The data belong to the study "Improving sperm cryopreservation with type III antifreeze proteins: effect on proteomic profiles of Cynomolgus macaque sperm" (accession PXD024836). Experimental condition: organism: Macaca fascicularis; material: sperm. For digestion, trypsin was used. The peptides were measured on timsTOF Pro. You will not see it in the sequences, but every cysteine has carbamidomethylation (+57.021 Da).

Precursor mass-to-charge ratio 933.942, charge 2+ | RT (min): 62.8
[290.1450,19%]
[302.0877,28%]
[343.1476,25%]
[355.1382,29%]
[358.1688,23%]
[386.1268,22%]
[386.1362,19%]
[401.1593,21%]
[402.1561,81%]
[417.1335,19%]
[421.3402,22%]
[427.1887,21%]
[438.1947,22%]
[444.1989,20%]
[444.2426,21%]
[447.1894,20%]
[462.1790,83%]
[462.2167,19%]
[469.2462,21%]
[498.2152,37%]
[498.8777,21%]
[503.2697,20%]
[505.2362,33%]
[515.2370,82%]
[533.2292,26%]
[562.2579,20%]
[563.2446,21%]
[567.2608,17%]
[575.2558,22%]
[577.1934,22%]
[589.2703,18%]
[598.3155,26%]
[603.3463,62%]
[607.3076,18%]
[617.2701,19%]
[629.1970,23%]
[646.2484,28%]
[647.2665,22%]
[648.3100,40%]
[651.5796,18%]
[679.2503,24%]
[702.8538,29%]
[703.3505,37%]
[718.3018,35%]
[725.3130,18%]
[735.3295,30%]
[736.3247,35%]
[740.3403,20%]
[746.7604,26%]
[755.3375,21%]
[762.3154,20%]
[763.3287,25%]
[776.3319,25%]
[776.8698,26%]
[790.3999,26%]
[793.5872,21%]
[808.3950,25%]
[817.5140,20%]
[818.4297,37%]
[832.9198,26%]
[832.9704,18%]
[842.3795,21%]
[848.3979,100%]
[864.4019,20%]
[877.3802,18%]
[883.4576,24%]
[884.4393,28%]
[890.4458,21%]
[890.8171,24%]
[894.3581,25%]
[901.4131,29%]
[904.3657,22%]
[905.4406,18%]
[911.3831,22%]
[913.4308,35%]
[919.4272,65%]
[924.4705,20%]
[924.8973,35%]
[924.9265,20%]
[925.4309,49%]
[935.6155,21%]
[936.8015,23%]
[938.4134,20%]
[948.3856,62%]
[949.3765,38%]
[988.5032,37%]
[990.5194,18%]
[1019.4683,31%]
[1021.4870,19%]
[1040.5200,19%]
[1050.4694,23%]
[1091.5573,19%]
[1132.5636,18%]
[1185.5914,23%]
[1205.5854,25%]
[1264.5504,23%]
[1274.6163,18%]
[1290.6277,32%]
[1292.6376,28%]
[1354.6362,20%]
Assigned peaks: 402.1561: b4, 498.2152: b5-17, 515.2370: b5, 603.3463: y5, 648.3100: y10(2+), 718.3018: b7-17, 735.3295: b7, 790.3999: y13(2+), 848.3979: b8, 924.9265: precursor-18(2+), 925.4309: precursor-17(2+), 1019.4683: y8, 1132.5636: y9, 1264.5504: b11
First choice: ATDNIGYIDWDPYVPK
Certainty: 70%
Also possible: something unlisted (30%)
Measured neutral mass: 1865.869 Da